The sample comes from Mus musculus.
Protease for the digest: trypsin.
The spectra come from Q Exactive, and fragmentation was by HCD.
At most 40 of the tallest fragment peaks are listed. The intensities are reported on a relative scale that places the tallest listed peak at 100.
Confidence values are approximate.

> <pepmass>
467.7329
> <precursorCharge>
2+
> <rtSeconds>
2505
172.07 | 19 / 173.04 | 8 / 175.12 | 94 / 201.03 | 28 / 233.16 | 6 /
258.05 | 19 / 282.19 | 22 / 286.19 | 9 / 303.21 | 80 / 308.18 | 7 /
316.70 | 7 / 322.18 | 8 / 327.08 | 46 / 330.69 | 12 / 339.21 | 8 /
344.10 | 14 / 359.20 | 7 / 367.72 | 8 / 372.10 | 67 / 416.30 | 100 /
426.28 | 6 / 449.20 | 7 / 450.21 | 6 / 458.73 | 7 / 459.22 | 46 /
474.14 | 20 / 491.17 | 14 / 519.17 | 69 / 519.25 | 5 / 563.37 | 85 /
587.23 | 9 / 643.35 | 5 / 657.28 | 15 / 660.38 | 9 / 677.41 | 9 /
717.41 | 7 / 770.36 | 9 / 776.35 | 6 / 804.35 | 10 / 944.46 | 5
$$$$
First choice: C(+39.99)GGNFLKR, 0.75 / something else, 0.25
Measured neutral mass: 933.451 Da
Peak assignments: int GN at 172.07, a2 at 173.04, y1 at 175.12, b2 at 201.03, b3 at 258.05, y4^2+ at 282.19, y2-17 at 286.19, y2 at 303.21, y5-17^2+ at 330.69, y5^2+ at 339.21, a4 at 344.10, y6-17^2+ at 359.20, y6^2+ at 367.72, b4 at 372.10, y3 at 416.30, parent-18^2+ at 458.73, parent-17^2+ at 459.22, a5 at 491.17, b5 at 519.17, y4 at 563.37, y5-17 at 660.38, y5 at 677.41, y6-17 at 717.41